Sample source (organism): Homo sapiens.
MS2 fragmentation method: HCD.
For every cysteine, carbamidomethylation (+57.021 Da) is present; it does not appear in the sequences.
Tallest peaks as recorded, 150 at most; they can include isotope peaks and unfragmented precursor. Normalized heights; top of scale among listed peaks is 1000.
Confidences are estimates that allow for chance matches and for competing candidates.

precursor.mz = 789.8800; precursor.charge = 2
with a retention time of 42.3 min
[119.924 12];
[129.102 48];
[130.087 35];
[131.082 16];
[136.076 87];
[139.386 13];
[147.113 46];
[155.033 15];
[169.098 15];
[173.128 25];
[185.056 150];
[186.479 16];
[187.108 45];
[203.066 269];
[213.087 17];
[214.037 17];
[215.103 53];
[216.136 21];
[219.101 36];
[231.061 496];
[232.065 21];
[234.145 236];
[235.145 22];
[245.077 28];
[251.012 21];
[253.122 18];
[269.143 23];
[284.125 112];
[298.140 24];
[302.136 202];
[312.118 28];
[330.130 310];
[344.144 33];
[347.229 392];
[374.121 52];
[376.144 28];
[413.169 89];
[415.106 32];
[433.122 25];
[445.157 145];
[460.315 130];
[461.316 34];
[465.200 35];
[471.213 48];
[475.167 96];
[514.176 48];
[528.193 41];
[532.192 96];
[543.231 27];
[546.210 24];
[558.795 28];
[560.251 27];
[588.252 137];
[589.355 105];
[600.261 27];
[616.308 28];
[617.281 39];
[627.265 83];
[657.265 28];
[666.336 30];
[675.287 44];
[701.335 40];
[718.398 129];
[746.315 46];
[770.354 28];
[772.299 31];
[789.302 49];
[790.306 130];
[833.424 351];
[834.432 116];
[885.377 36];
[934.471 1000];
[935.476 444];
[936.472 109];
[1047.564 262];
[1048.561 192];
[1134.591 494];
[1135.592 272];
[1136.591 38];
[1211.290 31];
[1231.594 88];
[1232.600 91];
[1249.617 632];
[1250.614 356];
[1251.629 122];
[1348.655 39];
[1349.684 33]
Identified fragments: y1 = 147.113, y2 = 234.145, y3 = 347.229, y4 = 460.315, y5 = 589.355, y6 = 718.398, y7 = 833.424, y8 = 934.471, y9 = 1047.564, y10 = 1134.591, y11 = 1249.617, b2 = 231.061, b3 = 330.130, b4 = 445.157, b5 = 532.192, b7 = 746.315, y1-H2O = 129.102, y1-NH3 = 130.087, y2-H2O = 216.136, y10-H2O^2 = 558.795, y11-NH3 = 1232.600, y11-H2O^2 = 616.308, y12-NH3^2 = 666.336, b3-H2O = 312.118, b5-H2O = 514.176, b6-H2O = 627.265, a2 = 203.066, a3 = 302.136, int. DV-CO = 187.108, int. DV = 215.103, int. DE = 245.077, int. DEE = 374.121, int. TDEE = 475.167, b2 M+1 = 232.065, y2 M+1 = 235.145, y4 M+1 = 461.316, y7 M+1 = 834.432, y8 M+1 = 935.476, y8 M+2 = 936.472, y9 M+1 = 1048.561, y10 M+1 = 1135.592, y10 M+2 = 1136.591, y11 M+1 = 1250.614
Putative peptide: DDVDSLTDEEILSK
Chance of being right: 90%
Also possible: none
Mass error: +9.3 ppm
Share of listed intensity explained: 80%
Bonds covered: 12 of 13